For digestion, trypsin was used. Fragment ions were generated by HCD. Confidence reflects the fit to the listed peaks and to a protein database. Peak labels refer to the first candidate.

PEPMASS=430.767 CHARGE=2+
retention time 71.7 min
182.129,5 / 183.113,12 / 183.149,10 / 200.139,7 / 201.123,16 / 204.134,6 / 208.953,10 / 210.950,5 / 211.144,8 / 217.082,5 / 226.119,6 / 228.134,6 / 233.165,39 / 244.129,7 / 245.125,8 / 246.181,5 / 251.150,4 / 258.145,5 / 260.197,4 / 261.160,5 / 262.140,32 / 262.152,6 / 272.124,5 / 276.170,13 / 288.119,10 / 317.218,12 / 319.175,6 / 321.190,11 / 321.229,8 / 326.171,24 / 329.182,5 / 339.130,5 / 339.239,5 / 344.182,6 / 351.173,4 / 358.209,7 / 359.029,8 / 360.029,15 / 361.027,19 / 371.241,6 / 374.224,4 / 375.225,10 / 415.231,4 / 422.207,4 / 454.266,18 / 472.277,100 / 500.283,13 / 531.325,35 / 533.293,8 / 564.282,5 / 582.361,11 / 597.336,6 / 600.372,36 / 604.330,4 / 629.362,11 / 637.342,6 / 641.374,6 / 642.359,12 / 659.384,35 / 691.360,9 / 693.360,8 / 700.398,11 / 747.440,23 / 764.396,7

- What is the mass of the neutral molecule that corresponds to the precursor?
  The expression (m/z − 1.00728) × 2 evaluates to 859.519 Da.

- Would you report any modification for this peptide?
  None.

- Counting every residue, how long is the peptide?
  7 residues long.

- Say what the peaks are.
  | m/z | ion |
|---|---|
| 262.140 | y2+ |
| 375.225 | y3+ |
| 472.277 | y4+ |
| 600.372 | y5+ |
| 747.440 | y6+ |
| 374.224 | y6++ |
| 261.160 | b2+ |
| 244.129 | y2-H2O+ |
| 454.266 | y4-H2O+ |
| 371.241 | b3-H2O+ |
| 582.361 | b5-NH3+ |
| 233.165 | a2+ |
| 326.171 | internal PLD |
| 339.239 | internal KPL |

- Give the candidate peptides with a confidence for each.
  LFKPLDK
Confidence in the match: 99%